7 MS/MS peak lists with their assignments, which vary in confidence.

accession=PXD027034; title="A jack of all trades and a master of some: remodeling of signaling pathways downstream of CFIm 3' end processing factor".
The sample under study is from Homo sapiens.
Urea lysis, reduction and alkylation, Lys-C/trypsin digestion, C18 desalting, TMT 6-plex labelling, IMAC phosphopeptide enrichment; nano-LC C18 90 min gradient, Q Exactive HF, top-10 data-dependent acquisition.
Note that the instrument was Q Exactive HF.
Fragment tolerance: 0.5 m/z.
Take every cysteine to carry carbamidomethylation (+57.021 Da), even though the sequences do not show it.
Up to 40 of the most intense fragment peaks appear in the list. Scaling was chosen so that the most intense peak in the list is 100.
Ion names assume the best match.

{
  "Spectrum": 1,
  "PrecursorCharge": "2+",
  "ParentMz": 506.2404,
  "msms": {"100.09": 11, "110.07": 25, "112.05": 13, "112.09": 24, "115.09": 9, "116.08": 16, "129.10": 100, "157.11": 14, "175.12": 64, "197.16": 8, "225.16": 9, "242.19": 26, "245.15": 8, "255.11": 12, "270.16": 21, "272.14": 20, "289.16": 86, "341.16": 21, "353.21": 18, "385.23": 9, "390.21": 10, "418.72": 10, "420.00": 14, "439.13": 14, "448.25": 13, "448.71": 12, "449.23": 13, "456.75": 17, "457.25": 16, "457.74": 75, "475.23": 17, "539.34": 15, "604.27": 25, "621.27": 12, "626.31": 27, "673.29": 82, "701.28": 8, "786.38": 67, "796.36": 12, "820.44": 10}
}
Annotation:
175.12: y1
289.16: y3
270.16: b2
157.11: y1-18
272.14: y3-17
129.10: a1
242.19: a2
457.74: parent-98^2+
Match: RIS(ph)QTGGGR (60%); or RISQT(ph)GGGR (35%)

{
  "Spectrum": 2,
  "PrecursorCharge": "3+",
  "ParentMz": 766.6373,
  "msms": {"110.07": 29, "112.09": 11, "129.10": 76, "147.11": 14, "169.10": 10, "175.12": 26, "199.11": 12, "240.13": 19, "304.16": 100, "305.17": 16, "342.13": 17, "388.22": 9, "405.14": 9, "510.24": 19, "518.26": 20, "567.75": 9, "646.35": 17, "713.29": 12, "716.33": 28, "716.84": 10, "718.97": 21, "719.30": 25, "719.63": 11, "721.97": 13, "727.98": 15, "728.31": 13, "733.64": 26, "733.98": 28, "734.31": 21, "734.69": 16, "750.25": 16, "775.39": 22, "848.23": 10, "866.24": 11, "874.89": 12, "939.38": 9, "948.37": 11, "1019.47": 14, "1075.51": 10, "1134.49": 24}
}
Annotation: -
Match: no reliable match

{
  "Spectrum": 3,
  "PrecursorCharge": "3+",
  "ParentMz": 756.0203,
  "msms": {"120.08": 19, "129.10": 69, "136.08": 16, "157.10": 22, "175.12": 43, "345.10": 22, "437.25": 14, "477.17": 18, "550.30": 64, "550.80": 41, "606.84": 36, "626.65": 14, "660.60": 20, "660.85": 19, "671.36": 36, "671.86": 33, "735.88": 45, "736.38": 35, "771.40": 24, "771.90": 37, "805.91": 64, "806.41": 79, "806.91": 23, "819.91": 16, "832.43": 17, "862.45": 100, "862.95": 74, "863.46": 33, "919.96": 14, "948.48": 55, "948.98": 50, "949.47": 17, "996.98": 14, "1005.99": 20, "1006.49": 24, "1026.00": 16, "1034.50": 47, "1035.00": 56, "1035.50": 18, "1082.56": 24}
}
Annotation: -
Match: unassigned

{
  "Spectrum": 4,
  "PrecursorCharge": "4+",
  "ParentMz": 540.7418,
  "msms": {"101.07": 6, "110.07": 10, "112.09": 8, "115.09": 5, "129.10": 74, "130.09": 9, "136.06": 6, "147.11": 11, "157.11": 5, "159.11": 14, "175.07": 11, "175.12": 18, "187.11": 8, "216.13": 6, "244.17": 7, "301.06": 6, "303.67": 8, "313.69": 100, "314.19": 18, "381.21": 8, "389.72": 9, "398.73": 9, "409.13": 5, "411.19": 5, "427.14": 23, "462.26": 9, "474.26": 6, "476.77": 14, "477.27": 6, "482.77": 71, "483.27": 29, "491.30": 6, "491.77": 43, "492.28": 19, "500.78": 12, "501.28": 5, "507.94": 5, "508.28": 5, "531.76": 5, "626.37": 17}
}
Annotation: -
Match: not identified

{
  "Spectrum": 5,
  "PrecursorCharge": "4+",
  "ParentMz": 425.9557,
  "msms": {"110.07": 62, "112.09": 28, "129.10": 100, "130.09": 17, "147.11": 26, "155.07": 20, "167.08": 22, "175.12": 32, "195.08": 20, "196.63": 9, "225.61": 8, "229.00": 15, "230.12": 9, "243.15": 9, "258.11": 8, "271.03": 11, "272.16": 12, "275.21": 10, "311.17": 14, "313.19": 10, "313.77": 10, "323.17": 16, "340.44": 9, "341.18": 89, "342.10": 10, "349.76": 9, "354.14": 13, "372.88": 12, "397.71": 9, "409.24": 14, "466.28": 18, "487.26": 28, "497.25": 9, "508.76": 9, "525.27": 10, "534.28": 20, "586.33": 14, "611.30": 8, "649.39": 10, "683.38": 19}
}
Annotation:
175.12: y1
272.16: y2
258.11: b2
341.18: b3-18
497.25: b4-18
Match: KETRSQLDY(ph)EVPR (55%); or KET(ph)RSQLDYEVPR (20%); or KETRS(ph)QLDYEVPR (15%)
Protein: Dynein heavy chain domain-containing protein 1 (DNHD1, Q96M86)

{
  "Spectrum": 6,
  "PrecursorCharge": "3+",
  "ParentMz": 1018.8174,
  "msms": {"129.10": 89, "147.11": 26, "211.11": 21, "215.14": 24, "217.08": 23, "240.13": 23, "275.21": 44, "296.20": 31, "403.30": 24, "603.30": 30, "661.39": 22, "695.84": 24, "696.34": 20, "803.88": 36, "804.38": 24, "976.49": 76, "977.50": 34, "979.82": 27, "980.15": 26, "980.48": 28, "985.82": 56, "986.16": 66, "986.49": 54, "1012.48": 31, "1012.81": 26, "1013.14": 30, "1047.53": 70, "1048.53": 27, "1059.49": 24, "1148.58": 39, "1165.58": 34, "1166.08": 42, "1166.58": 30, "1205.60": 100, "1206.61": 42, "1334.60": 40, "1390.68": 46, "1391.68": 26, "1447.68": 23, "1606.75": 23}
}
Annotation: -
Match: no reliable match

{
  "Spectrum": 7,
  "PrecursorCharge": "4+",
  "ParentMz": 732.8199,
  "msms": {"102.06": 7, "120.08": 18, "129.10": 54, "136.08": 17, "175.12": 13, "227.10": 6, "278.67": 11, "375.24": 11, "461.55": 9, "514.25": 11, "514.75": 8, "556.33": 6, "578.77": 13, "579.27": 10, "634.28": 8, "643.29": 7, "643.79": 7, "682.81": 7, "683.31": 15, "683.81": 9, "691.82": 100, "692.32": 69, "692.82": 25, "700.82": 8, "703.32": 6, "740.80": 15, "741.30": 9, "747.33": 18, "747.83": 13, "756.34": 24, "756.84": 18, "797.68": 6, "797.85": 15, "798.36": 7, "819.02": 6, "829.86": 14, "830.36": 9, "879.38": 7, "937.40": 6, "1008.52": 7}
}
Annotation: -
Match: unknown